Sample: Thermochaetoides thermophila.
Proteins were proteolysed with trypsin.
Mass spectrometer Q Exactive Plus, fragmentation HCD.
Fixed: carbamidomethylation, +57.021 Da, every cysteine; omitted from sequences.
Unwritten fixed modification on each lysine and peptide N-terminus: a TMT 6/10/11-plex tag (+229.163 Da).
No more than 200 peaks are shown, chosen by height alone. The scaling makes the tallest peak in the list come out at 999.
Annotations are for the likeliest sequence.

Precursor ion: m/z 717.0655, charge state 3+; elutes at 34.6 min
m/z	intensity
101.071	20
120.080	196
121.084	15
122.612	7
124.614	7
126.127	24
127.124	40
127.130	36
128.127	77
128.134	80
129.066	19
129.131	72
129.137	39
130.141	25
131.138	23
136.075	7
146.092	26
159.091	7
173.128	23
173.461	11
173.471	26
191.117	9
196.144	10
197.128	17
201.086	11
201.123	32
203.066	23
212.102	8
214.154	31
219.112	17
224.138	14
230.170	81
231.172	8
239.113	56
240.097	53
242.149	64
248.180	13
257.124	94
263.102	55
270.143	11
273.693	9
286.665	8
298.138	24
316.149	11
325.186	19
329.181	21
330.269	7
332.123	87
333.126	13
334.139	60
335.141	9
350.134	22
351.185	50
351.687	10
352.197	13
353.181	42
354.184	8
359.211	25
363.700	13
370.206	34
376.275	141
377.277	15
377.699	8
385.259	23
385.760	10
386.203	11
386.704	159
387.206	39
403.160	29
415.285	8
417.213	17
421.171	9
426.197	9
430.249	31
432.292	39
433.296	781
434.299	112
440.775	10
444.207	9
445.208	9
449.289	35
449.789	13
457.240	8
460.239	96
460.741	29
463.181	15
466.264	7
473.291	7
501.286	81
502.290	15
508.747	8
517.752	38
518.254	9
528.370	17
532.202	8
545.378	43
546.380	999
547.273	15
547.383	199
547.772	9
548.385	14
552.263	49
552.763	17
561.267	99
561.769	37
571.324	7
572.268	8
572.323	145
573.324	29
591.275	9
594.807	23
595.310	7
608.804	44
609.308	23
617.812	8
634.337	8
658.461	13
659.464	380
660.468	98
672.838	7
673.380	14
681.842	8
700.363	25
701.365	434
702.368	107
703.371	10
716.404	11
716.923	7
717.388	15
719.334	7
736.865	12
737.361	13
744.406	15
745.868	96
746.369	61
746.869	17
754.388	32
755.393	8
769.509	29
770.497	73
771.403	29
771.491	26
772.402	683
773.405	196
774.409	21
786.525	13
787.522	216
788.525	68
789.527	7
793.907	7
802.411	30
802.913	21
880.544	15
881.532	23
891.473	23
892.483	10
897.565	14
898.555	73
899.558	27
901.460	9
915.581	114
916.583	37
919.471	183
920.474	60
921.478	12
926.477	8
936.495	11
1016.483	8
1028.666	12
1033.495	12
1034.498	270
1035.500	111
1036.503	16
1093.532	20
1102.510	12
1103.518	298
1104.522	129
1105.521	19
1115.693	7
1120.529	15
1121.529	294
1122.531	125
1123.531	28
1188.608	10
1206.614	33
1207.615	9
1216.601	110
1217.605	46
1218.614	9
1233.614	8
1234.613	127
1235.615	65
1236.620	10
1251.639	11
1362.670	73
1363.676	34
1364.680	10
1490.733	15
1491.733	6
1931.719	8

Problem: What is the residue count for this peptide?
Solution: Residue count: 16.

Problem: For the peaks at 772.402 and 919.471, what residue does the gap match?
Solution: The spacing comes out at 147.069. That corresponds to phenylalanine (F), residue mass 147.068.

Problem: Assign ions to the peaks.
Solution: 546.380 (y3), 433.296 (y2), 772.402 (b6), 701.365 (b5), 659.464 (y4), 1103.518 (b9-H2O), 1121.529 (b9), 1034.498 (b8), 787.522 (y5), 547.383 (y3 iso1), 773.405 (b6 iso1), 120.080 (imm F), 919.471 (b7), 572.323 (b4), 376.275 (y1), 1104.522 (b9-H2O iso1), 1234.613 (b10), 1122.531 (b9 iso1), 915.581 (y6), 434.299 (y2 iso1), 1035.500 (b8 iso1), 1216.601 (b10-H2O), 702.368 (b5 iso1), 660.468 (y4 iso1), 257.124 (int. QQ), 332.123 (int. FDS-H2O), 501.286 (b3), 230.170 (intact tag), 128.134 (reporter), 128.127 (reporter), 898.555 (y6-NH3), 1362.670 (b11), 770.497 (y5-NH3), 129.131 (reporter), 788.525 (y5 iso1), 1235.615 (b10 iso1), 242.149 (int. LQ), 334.139 (int. AFD), 920.474 (b7 iso1), 263.102 (int. FD), 1217.605 (b10-H2O iso1), 127.124 (reporter), 129.137 (reporter), 916.583 (y6 iso1), 127.130 (reporter), 1363.676 (b11 iso1), 370.206 (int. LQQ), 1206.614 (a10), 201.123 (int. SL), 754.388 (b6-H2O), 214.154 (int. LQ-CO), 430.249 (b2), 573.324 (b4 iso1), 1123.531 (b9 iso2), 899.558 (y6-NH3 iso1), 359.211 (b1), 130.141 (reporter), 298.138 (int. DSL-H2O), 126.127 (reporter), 173.128 (int. SL-CO), 131.138 (reporter), 203.066 (int. DS), 891.473 (a7), 350.134 (int. FDS), 329.181 (int. SLQ), 774.409 (b6 iso2), 1093.532 (a9), 101.071 (imm Q), 1105.521 (b9-H2O iso2), 219.112 (int. AF), 528.370 (y3-H2O), 1036.503 (b8 iso2), 121.084 (imm F iso1), 1490.733 (b12), 463.181 (int. EAFD), 502.290 (b3 iso1), 377.277 (y1 iso1), 744.406 (a6), 548.385 (y3 iso2), 333.126 (int. FDS-H2O iso1), 921.478 (b7 iso2), 1028.666 (y7), 316.149 (int. DSL), 201.086 (int. AE), 1364.680 (b11 iso2), 892.483 (a7 iso1), 703.371 (b5 iso2), 1236.620 (b10 iso2), 901.460 (b7-H2O), 1207.615 (a10 iso1), 273.693 (y3 2+), 1218.614 (b10-H2O iso2), 191.117 (int. AF-CO), 444.207 (int. DSLQ), 421.171 (int. AFDS), 335.141 (int. AFD iso1), 457.240 (int. SLQQ), 755.393 (b6-H2O iso1), 415.285 (y2-H2O), 1016.483 (b8-H2O), 231.172 (intact tag iso1), 789.527 (y5 iso2), 473.291 (a3), 1115.693 (y8), 1491.733 (b12 iso1)

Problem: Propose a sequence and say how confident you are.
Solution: EAAAEAFDSLQQIIGK
Est. probability: 99%
Next best: none close

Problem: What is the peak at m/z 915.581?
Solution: m/z 915.581 represents y6, namely the last 6 residues (QQIIGK), charge 1+.

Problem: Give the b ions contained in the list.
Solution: b1, b2, b3, b4, b5, b6, b7, b8, b9, b10, b11 and b12.

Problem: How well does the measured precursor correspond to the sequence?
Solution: The m/z calculates to 717.0684, so the error is -4.0 ppm.

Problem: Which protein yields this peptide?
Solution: Ribosomal protein L19 (CTHT_0047080, G0S9T3, Chaetomium thermophilum), residues 2001 to 2016.